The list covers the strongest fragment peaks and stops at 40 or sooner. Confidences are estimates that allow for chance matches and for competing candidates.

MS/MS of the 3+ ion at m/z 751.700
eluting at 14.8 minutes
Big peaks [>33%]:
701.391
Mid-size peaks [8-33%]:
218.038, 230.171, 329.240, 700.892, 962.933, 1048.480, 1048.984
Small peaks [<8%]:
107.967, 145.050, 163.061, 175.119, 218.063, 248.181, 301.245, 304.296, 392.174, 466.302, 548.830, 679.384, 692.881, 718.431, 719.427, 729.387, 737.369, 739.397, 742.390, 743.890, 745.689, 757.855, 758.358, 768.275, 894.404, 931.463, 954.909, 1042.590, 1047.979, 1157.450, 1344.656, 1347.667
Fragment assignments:
  175.119 y1
  392.174 y3
  768.275 y6
  1157.450 y9
  757.855 y10++
  894.404 y13++
  962.933 y14++
  329.240 b1
  466.302 b2
  739.397 b5
  548.830 b6++
  931.463 b12++
  301.245 a1
  745.689 precursor-H2O+++
  230.171 whole tag
  758.358 y10++ isotope
Rank 1: [TMT6plex]-VHSGEK[TMT6plex]PYEC[Carbamidomethyl]SEC[Carbamidomethyl]GR (prob. 99%)
PTMs: a TMT 6/10/11-plex tag on the N-terminus, a TMT 6/10/11-plex tag on K6, carbamidomethylation on C10 and carbamidomethylation on C13
Formula: C88[13C]8H151N25[15N]2O31S2
Share of listed intensity explained: 29%
Backbone bonds with an ion: 7 of 14
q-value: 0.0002
Neutral mass: 2252.078 Da
Order not fixed by the main ion series: S3-E5, P7-E9, C10-E12, C13-G14

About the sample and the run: Species sampled: Rattus norvegicus. Conditions of this sample: material: adenohypophysis; multiplexed conditions: negative control and GnRH (gonadorelin) treated. Proteins were subjected to digestion with trypsin. Spectra were acquired by HCD fragmentation; the instrument was Q Exactive HF.